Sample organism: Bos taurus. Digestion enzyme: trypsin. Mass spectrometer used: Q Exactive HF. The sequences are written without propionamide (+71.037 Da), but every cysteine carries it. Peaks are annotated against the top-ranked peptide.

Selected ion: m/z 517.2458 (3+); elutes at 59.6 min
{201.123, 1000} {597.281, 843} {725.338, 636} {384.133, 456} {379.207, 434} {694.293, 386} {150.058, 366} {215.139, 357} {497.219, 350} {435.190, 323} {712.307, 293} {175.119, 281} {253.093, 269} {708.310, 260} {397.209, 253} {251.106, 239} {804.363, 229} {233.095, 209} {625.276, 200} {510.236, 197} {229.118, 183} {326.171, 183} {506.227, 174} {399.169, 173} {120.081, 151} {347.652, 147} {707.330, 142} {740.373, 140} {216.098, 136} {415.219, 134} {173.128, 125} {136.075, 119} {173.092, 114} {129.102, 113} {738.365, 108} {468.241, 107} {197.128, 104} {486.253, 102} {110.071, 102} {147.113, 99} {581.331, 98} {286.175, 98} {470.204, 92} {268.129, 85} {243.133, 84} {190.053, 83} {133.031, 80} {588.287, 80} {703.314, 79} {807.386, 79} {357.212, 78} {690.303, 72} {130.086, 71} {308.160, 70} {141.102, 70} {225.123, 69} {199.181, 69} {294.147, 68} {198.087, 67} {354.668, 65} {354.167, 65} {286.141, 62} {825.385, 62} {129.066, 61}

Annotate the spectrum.
110.07 imm H, 120.08 imm F, 173.13 int SL-CO, 175.12 y1, 198.09 int QS-H2O, 201.12 int SL, 216.10 int QS, 253.09 b2, 347.65 b6-H2O(2+), 354.17 y6-H2O(2+), 379.21 y3, 384.13 b3, 497.22 b4, 597.28 y5, 625.28 b5, 694.29 b6-H2O, 707.33 y6-H2O, 708.31 y6-NH3, 712.31 b6, 725.34 y6, 807.39 b7-H2O, 825.39 b7

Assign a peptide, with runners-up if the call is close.
DHMIQSLQSMGFR (high)

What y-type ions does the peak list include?
y1, y3, y5 and y6.

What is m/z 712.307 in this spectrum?
m/z 712.307 is labelled b6, which refers to the first 6 residues (DHMIQS), charge 1+.

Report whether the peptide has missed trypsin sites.
There are none.